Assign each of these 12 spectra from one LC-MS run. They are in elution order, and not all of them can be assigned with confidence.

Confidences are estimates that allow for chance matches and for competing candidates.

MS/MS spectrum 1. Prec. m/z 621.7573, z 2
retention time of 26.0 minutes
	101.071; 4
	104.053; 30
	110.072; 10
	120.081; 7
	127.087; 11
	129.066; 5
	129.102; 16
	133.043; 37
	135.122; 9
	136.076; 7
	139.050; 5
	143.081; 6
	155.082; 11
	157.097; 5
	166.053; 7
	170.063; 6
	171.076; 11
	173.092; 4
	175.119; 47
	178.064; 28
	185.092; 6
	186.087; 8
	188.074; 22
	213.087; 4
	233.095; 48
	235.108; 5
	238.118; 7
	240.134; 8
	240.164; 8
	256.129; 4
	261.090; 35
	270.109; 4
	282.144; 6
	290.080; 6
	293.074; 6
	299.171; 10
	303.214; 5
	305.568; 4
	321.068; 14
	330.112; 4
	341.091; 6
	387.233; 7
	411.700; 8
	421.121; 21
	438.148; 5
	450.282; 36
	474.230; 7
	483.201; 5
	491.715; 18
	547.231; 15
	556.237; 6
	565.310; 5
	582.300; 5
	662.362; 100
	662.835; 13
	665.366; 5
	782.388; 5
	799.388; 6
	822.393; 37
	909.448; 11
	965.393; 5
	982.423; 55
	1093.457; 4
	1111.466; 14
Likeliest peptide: MEC[Carbamidomethyl]C[Carbamidomethyl]PDFKR
Conf.: 99%
Modifications: carbamidomethylation on C3 and carbamidomethylation on C4
Monoisotopic mass: 1241.4991 Da
Mass error: +0.7 ppm
Measured neutral mass: 1241.500 Da
Peak annotations: Imm-M = 104.053 | Imm-F = 120.081 | Imm-C(cam) = 133.043 | y1 = 175.119 | int. PD-CO = 185.092 | int. PD = 213.087 | a2 = 233.095 | b2 = 261.090 | int. EC[Carbamidomethyl] = 290.080 | int. C[Carbamidomethyl]C[Carbamidomethyl]-CO = 293.074 | y2 = 303.214 | int. C[Carbamidomethyl]C[Carbamidomethyl] = 321.068 | y6^2+ = 411.700 | b3 = 421.121 | y3 = 450.282 | y7-NH3^2+ = 483.201 | y7^2+ = 491.715 | y8-H2O^2+ = 547.231 | y8^2+ = 556.237 | y4 = 565.310 | y5 = 662.362 | y6 = 822.393 | y7-NH3 = 965.393 | y7 = 982.423 | y8-H2O = 1093.457 | y8 = 1111.466

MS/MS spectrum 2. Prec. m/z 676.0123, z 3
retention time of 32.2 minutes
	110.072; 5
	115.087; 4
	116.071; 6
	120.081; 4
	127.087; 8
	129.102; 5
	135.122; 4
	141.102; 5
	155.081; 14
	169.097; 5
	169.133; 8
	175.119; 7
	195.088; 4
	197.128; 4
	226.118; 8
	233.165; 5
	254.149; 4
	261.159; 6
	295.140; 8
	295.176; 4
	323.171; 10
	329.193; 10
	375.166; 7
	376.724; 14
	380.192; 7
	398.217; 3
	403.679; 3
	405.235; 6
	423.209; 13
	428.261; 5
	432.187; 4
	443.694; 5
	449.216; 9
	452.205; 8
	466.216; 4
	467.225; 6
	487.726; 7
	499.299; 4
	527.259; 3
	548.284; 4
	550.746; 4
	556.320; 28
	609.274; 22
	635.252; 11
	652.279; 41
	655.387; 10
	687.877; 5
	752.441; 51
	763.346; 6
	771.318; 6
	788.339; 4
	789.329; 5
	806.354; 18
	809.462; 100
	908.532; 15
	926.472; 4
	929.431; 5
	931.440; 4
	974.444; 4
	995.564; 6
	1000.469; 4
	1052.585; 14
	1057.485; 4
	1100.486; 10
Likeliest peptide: HGNR[Deamidated]GEPGPAGSVGPVGAVGPR
Conf.: 85%
Lower-ranked matches: another sequence or form, probability 15%
Modifications: citrullination on R4
Monoisotopic mass: 2025.0140 Da
Mass error: +0.5 ppm
Measured neutral mass: 2025.015 Da
Peak annotations: Imm-H = 110.072 | int. PG-CO = 127.087 | int. PA-CO = 141.102 | int. PG = 155.081 | int. PA = 169.097 | int. PV-CO = 169.133 | y1 = 175.119 | b2 = 195.088 | int. PV = 197.128 | int. GPA = 226.118 | int. VGP = 254.149 | int. PGPA = 323.171 | y3 = 329.193 | b7^2+ = 375.166 | y8^2+ = 376.724 | int. PGPAG = 380.192 | b8^2+ = 403.679 | y9^2+ = 405.235 | y4 = 428.261 | b9-NH3^2+ = 443.694 | b9^2+ = 452.205 | b4 = 466.216 | int. PGPAGS = 467.225 | b10^2+ = 487.726 | y5 = 499.299 | b12-H2O^2+ = 550.746 | y6 = 556.320 | b6-NH3 = 635.252 | b6 = 652.279 | y7 = 655.387 | y16^2+ = 687.877 | y8 = 752.441 | b8-H2O = 788.339 | b8-NH3 = 789.329 | b8 = 806.354 | y9 = 809.462 | y10 = 908.532 | b10 = 974.444 | y11 = 995.564 | y12 = 1052.585 | b12-H2O = 1100.486

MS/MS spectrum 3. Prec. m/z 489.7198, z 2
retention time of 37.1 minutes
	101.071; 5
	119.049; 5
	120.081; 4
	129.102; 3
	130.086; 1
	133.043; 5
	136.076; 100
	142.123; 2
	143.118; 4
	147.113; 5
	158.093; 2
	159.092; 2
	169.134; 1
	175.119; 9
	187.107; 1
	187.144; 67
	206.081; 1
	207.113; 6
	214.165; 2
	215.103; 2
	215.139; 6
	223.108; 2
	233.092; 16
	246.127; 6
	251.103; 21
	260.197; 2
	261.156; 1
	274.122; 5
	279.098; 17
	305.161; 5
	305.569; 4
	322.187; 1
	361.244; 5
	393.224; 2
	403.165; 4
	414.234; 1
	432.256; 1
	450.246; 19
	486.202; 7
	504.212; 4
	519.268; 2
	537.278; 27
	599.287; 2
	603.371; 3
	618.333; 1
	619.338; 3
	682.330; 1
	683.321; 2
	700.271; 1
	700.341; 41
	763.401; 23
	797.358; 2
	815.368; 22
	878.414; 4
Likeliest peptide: YDYSGAFR
Conf.: 99%
Modifications: none
Monoisotopic mass: 977.4243 Da
Mass error: +0.8 ppm
Measured neutral mass: 977.425 Da
Peak annotations: Imm-F = 120.081 | Imm-Y = 136.076 | y1-NH3 = 158.093 | y1 = 175.119 | a2 = 251.103 | b2 = 279.098 | y2-NH3 = 305.161 | y2 = 322.187 | y3 = 393.224 | y4 = 450.246 | y5-H2O = 519.268 | y5 = 537.278 | y6-H2O = 682.330 | y6-NH3 = 683.321 | y6 = 700.341 | y7-H2O = 797.358 | y7 = 815.368

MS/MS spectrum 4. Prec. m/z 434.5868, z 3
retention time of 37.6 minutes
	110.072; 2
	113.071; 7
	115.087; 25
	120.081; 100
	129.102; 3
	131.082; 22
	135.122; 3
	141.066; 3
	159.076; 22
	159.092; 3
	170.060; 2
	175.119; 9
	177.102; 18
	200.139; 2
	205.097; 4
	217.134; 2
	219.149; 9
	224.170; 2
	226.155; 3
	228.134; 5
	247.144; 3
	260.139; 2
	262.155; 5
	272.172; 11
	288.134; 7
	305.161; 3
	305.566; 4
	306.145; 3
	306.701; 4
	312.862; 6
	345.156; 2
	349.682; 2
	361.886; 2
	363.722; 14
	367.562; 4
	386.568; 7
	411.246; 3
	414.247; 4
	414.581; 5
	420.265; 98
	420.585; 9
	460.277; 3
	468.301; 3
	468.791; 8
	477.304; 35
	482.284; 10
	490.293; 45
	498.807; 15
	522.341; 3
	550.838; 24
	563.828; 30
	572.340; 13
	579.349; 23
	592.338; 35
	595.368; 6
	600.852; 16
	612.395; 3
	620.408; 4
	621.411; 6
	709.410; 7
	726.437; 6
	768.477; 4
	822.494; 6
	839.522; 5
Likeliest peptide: TGFR[Deamidated]LNLARPR
Conf.: 90%
Modifications: citrullination on R4
Monoisotopic mass: 1300.7364 Da
Mass error: +1.7 ppm
Measured neutral mass: 1300.739 Da
Peak annotations: Imm-F = 120.081 | a2 = 131.082 | b2-H2O = 141.066 | b2 = 159.076 | y1 = 175.119 | int. GF-CO = 177.102 | int. LN-CO = 200.139 | int. GF = 205.097 | int. LN = 228.134 | y2 = 272.172 | b3-H2O = 288.134 | int. FR[Deamidated] = 305.161 | b3 = 306.145 | y5^2+ = 306.701 | y6^2+ = 363.722 | y3-NH3 = 411.246 | y7^2+ = 420.265 | y4-NH3 = 482.284 | y8-NH3^2+ = 490.293 | y8^2+ = 498.807 | y9-NH3^2+ = 563.828 | y9^2+ = 572.340 | y10-NH3^2+ = 592.338 | y5-NH3 = 595.368 | y10^2+ = 600.852 | y5 = 612.395 | y6-NH3 = 709.410 | y6 = 726.437 | y7-NH3 = 822.494 | y7 = 839.522

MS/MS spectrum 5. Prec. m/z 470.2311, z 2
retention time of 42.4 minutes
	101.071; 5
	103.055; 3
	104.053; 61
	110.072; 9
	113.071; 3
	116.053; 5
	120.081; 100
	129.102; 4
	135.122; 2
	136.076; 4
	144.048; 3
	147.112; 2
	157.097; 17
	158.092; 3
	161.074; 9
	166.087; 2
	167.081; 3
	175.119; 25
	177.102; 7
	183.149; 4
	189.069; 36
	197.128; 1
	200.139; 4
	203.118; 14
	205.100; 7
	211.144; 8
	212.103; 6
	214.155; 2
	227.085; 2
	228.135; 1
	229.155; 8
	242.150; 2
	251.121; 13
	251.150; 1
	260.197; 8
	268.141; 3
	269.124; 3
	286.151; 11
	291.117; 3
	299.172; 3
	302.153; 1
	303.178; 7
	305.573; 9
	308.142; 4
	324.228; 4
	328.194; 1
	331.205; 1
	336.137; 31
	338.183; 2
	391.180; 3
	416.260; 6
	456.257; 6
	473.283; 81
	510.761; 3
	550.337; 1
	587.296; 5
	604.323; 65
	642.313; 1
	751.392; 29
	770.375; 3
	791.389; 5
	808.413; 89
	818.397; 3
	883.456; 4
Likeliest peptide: MGFMGLQR
Conf.: 99%
Modifications: none
Monoisotopic mass: 938.4466 Da
Mass error: +1.1 ppm
Measured neutral mass: 938.448 Da
Peak annotations: Imm-Q = 101.071 | Imm-M = 104.053 | Imm-F = 120.081 | y1-NH3 = 158.092 | a2 = 161.074 | y1 = 175.119 | b2 = 189.069 | int. LQ-CO = 214.155 | int. LQ = 242.150 | y2-NH3 = 286.151 | int. GLQ = 299.172 | int. MGL = 302.153 | y2 = 303.178 | a3 = 308.142 | b3 = 336.137 | y3 = 416.260 | y4-NH3 = 456.257 | y4 = 473.283 | y5-NH3 = 587.296 | y5 = 604.323 | y6 = 751.392 | y7-NH3 = 791.389 | y7 = 808.413

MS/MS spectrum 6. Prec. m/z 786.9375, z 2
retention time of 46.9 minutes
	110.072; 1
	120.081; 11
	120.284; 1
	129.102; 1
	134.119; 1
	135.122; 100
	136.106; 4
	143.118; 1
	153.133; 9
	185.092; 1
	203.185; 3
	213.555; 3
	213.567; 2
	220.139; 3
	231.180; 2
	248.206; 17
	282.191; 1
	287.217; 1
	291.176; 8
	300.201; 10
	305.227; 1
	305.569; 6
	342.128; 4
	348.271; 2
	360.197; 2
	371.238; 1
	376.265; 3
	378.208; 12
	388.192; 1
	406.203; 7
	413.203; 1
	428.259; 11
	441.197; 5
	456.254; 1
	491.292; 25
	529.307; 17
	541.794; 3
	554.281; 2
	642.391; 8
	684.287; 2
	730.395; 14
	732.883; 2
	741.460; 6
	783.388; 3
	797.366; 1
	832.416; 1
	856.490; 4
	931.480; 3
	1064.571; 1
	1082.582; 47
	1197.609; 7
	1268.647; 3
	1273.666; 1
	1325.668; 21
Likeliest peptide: LK[Label:13C(6)]GADPEDVITGAFK[Label:13C(6)]
Conf.: 99%
Modifications: a heavy SILAC label on K2 and a heavy SILAC label on K15
Monoisotopic mass: 1571.8598 Da
Mass error: +0.4 ppm
Measured neutral mass: 1571.860 Da
Peak annotations: Imm-F = 120.081 | y1-H2O = 135.122 | y1-NH3 = 136.106 | y1 = 153.133 | b2-NH3 = 231.180 | b2 = 248.206 | y2-H2O = 282.191 | b3-H2O = 287.217 | y2 = 300.201 | b3 = 305.227 | int. DPE = 342.128 | a4 = 348.271 | y3 = 371.238 | b4 = 376.265 | int. K[Label:13C(6)]GAD = 378.208 | y4 = 428.259 | int. PEDV = 441.197 | b5 = 491.292 | y5 = 529.307 | y10^2+ = 541.794 | int. PEDVI = 554.281 | y6 = 642.391 | y14^2+ = 730.395 | y7 = 741.460 | b8 = 832.416 | y8 = 856.490 | b9 = 931.480 | y10-H2O = 1064.571 | y10 = 1082.582 | y11 = 1197.609 | y12 = 1268.647 | b13 = 1273.666 | y13 = 1325.668

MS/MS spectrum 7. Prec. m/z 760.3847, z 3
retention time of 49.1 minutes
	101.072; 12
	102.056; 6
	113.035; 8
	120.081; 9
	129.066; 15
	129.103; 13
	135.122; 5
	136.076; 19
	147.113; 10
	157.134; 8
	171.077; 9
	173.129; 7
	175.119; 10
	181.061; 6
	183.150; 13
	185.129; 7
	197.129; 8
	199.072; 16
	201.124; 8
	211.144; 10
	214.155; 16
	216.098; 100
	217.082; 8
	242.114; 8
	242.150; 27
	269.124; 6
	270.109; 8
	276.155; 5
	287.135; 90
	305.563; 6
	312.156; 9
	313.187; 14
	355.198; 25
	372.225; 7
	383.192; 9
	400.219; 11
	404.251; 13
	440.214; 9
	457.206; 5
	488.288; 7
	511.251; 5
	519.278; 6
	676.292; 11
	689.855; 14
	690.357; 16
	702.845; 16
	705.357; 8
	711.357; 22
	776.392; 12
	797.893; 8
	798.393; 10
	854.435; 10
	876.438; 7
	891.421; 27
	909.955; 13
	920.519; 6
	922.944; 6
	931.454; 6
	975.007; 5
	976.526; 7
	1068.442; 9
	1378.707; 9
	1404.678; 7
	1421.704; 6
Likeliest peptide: TNALQ[Deamidated]ISEPLYRDAWDKEK as its M+1 isotope
Conf.: 80%
Lower-ranked matches: TNALQISEPLYRDAWDKEK as its M+2 isotope, probability 5%
Measured neutral mass: 2278.132 Da (M+1 peak)
Peak annotations, assuming the first: Imm-E = 102.056 | y1-H2O = 129.103 | Imm-Y = 136.076 | y1 = 147.113 | int. AL-CO = 157.134 | int. IS-CO = 173.129 | int. PL-CO = 183.150 | int. AL = 185.129 | b2-NH3 = 199.072 | int. IS = 201.124 | int. PL = 211.144 | b2 = 216.098 | int. SE = 217.082 | b3-H2O = 269.124 | b3-NH3 = 270.109 | y2 = 276.155 | b3 = 287.135 | a4 = 372.225 | b4-NH3 = 383.192 | b4 = 400.219 | y3 = 404.251 | b5-H2O = 511.251 | y4 = 519.278 | y5 = 705.357 | y6 = 776.392 | y7 = 891.421 | y15-NH3^2+ = 931.454

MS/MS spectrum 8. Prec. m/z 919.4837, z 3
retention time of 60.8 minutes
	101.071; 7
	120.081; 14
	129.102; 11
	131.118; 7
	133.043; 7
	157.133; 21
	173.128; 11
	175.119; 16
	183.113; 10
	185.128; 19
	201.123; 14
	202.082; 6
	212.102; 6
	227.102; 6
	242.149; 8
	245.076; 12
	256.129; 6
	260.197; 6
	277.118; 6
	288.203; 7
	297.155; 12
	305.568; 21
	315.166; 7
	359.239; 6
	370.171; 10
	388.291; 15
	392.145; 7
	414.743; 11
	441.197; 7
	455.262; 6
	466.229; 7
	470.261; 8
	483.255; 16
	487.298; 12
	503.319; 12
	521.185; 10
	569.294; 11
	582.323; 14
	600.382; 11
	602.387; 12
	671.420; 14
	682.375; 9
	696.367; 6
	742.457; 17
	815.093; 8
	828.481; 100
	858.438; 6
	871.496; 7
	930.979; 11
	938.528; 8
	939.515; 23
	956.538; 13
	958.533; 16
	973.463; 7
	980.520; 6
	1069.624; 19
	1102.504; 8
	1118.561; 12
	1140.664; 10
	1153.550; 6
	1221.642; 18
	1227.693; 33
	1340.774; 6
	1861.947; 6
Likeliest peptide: LSNPGTNLVFEDEISALQPEVDKLK
Conf.: 99%
Modifications: none
Monoisotopic mass: 2755.4280 Da
Mass error: +0.5 ppm
Measured neutral mass: 2755.429 Da
Peak annotations: Imm-Q = 101.071 | Imm-F = 120.081 | y1-H2O = 129.102 | int. AL-CO = 157.133 | a2 = 173.128 | b2-H2O = 183.113 | int. AL = 185.128 | b2 = 201.123 | int. SN = 202.082 | int. NP = 212.102 | int. PE = 227.102 | int. LQ = 242.149 | int. ED = 245.076 | int. PGT = 256.129 | y2 = 260.197 | int. FE = 277.118 | b3-H2O = 297.155 | b3 = 315.166 | int. NPGT = 370.171 | y3 = 388.291 | int. FED = 392.145 | y7^2+ = 414.743 | int. PEVD = 441.197 | y8-NH3^2+ = 470.261 | int. PGTNL = 483.255 | y4 = 503.319 | int. FEDE = 521.185 | int. PEVDK = 569.294 | int. PGTNLV = 582.323 | y5 = 602.387 | int. PEVDKL = 682.375 | y7 = 828.481 | y16^2+ = 930.979 | y8-H2O = 938.528 | y8-NH3 = 939.515 | y8 = 956.538 | y17^2+ = 980.520 | y9 = 1069.624 | y10 = 1140.664 | y22^2+ = 1221.642 | y11 = 1227.693 | y12 = 1340.774

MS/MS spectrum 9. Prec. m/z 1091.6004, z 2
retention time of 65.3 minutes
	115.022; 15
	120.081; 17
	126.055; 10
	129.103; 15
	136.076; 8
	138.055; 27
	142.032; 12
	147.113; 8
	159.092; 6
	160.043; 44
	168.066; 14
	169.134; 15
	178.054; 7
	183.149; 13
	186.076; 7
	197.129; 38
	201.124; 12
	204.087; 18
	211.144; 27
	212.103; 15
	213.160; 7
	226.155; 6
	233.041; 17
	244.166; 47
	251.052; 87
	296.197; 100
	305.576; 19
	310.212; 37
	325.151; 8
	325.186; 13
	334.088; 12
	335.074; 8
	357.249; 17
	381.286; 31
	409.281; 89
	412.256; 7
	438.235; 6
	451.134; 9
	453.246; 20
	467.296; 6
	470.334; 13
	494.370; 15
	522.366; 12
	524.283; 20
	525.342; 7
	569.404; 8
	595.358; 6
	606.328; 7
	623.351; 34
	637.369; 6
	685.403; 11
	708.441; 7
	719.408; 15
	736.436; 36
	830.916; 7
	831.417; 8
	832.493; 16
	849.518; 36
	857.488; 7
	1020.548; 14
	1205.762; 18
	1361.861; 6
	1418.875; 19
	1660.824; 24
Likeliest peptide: IPVVLPEDEGIYTAFASNIK[Label:13C(6)]
Conf.: 75%
Lower-ranked matches: another sequence or form, probability 25%
Measured neutral mass: 2181.186 Da
Peak annotations: Imm-F = 120.081 | Imm-Y = 136.076 | a2 = 183.149 | b2 = 211.144 | int. PVV = 296.197 | b3 = 310.212 | a4 = 381.286 | b4 = 409.281 | y4 = 467.296 | a5 = 494.370 | b5 = 522.366 | y6 = 685.403 | y15^2+ = 830.916 | y15^2+ 13C = 831.417 | y8 = 857.488 | y9 = 1020.548 | y15 = 1660.824

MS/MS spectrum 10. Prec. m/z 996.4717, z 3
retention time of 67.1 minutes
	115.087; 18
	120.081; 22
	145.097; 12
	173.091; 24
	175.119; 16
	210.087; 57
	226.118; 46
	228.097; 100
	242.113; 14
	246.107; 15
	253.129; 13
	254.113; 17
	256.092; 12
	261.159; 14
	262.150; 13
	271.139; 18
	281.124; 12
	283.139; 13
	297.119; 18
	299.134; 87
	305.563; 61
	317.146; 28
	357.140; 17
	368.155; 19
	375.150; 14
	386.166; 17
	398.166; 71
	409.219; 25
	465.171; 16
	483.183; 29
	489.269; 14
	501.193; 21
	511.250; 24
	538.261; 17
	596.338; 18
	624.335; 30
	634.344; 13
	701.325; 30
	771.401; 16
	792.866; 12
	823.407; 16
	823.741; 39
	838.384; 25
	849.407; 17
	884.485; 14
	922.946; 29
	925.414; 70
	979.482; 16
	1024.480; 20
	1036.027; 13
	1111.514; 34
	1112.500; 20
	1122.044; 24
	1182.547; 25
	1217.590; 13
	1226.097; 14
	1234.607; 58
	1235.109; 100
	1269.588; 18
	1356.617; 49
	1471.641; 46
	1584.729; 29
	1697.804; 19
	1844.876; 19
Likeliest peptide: GSTASDPQGDLLFLLDSSASVSHYEFSR as its M+1 isotope
Conf.: 85%
Lower-ranked matches: another sequence or form, probability 15%
Modifications: none
Monoisotopic mass: 2985.3992 Da
Measured neutral mass: 2986.393 Da (M+1 peak)
Peak annotations: Imm-F = 120.081 | int. TA-CO = 145.097 | int. TA = 173.091 | y1 = 175.119 | int. PQ = 226.118 | b3-H2O = 228.097 | b3 = 246.107 | int. LF = 261.159 | y2 = 262.150 | int. PQG = 283.139 | b4-H2O = 299.134 | b4 = 317.146 | int. TASD = 375.150 | b5-H2O = 386.166 | int. DPQG = 398.166 | y3 = 409.219 | int. DLLF = 489.269 | b6-H2O = 501.193 | int. PQGDL = 511.250 | y4 = 538.261 | int. PQGDLL = 624.335 | y5 = 701.325 | y14^2+ = 792.866 | y6 = 838.384 | y15^2+ = 849.407 | y16^2+ = 922.946 | y7 = 925.414 | y17^2+ = 979.482 | y8 = 1024.480 | y18^2+ = 1036.027 | y9 = 1111.514 | y20^2+ = 1122.044 | y10 = 1182.547 | y22-NH3^2+ = 1226.097 | y22^2+ = 1234.607 | y22^2+ 13C = 1235.109 | y11 = 1269.588 | y12 = 1356.617 | y13 = 1471.641 | y14 = 1584.729 | y15 = 1697.804 | y16 = 1844.876

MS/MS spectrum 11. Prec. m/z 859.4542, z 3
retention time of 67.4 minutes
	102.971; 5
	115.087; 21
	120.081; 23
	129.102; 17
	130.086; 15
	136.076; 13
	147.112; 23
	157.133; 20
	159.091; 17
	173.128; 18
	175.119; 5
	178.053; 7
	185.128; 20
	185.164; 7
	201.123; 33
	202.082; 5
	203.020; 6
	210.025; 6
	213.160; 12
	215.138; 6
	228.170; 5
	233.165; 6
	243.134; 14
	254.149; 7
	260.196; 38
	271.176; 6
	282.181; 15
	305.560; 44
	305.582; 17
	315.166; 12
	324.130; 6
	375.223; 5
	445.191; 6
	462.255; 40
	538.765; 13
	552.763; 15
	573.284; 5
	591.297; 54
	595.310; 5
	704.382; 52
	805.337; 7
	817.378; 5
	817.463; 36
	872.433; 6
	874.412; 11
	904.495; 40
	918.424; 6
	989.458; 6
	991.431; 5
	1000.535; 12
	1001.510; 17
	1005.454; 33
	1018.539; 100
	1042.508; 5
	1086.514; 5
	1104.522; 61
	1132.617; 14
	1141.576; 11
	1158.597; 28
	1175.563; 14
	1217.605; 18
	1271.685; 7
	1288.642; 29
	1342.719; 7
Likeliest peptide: LSVTDDKDMVLALRN[Deamidated]SLIESDLK
Conf.: 90%
Modifications: deamidation on N15
Monoisotopic mass: 2575.3415 Da
Mass error: -0.3 ppm
Measured neutral mass: 2575.341 Da
Peak annotations: y1-H2O = 129.102 | y1-NH3 = 130.086 | y1 = 147.112 | int. LA-CO = 157.133 | a2 = 173.128 | int. LA = 185.128 | int. VL-CO = 185.164 | b2 = 201.123 | int. VL = 213.160 | int. IE-CO = 215.138 | int. IE = 243.134 | y2 = 260.196 | b3-H2O = 282.181 | y3 = 375.223 | int. IESD = 445.191 | y4 = 462.255 | b10^2+ = 552.763 | y5-H2O = 573.284 | y5 = 591.297 | y6 = 704.382 | y7 = 817.463 | b8 = 874.412 | y8 = 904.495 | y9-H2O = 1001.510 | b9 = 1005.454 | b10-H2O = 1086.514 | b10 = 1104.522 | y10-NH3 = 1158.597 | b11 = 1217.605 | y11-NH3 = 1271.685 | b12 = 1288.642 | y12-NH3 = 1342.719

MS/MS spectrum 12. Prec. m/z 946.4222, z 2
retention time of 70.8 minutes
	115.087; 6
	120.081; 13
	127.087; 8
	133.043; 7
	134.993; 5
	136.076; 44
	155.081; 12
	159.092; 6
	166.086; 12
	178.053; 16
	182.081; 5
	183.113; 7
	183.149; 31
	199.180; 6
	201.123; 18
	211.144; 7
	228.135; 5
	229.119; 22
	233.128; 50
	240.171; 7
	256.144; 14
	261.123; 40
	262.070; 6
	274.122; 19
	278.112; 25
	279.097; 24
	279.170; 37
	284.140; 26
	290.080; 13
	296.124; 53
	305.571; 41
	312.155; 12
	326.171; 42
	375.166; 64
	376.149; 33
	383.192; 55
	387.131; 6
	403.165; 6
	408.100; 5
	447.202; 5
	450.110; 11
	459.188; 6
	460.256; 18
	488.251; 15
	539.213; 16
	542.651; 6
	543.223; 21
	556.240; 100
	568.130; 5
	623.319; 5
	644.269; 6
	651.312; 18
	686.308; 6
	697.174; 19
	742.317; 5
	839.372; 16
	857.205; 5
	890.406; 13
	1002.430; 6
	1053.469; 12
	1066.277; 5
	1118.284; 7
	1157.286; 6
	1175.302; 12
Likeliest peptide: IC[Carbamidomethyl]EPLGGYYPWPYNY
Conf.: 99%
Modifications: carbamidomethylation on C2
Monoisotopic mass: 1890.8287 Da
Mass error: +0.6 ppm
Measured neutral mass: 1890.830 Da
Peak annotations: Imm-C(cam) = 133.043 | Imm-Y = 136.076 | Imm-W = 159.092 | y1 = 182.081 | int. LGG = 228.135 | b2 = 274.122 | y2-H2O = 278.112 | y2-NH3 = 279.097 | y2 = 296.124 | a3 = 375.166 | int. C[Carbamidomethyl]EP = 387.131 | b3 = 403.165 | int. YPW = 447.202 | y3 = 459.188 | int. PLGGY = 488.251 | y4-NH3 = 539.213 | y4 = 556.240 | int. PLGGYY = 651.312 | y5 = 742.317 | y6 = 839.372 | b8 = 890.406 | y7 = 1002.430 | b9 = 1053.469

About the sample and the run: The sample derives from Mus musculus. Sample details: treatment: pulsed SILAC heavy lysine diet. Digestion of the proteins employed trypsin. Fragmentation = HCD.